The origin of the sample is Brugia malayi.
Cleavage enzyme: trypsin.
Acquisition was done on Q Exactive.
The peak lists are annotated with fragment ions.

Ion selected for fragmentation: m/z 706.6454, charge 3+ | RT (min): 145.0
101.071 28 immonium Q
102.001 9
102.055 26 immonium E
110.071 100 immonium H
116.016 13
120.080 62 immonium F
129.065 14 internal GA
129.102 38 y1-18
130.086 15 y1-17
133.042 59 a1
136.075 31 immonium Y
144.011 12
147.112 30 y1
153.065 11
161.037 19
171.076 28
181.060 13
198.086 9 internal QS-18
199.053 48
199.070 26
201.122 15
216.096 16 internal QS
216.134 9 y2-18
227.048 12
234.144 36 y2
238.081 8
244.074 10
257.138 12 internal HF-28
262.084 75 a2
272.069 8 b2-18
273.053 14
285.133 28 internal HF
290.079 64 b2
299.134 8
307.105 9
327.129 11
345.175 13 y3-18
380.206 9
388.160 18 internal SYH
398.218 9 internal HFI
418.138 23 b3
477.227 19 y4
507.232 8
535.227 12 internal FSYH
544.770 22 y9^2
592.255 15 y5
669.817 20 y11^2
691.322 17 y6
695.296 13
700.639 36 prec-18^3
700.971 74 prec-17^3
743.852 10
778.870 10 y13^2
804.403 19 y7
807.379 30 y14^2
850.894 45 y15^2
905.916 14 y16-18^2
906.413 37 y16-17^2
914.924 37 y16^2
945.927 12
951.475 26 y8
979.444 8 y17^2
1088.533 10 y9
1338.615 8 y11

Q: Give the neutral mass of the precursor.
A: 2116.914 Da, i.e. (m/z − 1.00728) × 3.

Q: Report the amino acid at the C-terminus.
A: It is lysine (K).

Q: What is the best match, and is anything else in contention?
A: C[Carbamidomethyl]EQSGAFSYHFIVDNESK, probability 99%

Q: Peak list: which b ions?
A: b2 and b3.